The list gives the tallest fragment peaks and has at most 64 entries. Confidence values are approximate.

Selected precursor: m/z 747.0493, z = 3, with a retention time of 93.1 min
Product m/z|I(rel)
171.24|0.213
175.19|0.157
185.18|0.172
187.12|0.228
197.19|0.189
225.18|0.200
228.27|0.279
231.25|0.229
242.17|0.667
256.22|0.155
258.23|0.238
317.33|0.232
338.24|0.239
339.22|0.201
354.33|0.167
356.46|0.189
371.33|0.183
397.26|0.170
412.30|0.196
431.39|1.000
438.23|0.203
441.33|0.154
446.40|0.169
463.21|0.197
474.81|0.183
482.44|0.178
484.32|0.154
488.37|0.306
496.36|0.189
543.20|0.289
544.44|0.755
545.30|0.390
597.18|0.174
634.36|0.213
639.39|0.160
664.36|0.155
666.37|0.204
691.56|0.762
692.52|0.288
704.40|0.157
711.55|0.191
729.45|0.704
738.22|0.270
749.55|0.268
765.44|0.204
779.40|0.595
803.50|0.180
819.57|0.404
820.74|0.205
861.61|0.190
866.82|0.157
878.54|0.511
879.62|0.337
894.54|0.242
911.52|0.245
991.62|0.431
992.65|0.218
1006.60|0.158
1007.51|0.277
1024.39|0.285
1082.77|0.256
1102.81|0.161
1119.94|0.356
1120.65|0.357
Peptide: not identified
Neutral mass: 2238.126 Da

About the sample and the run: Digest: trypsin. Fragmentation method: HCD. Low-resolution MS/MS; allow 0.5 m/z on fragment masses.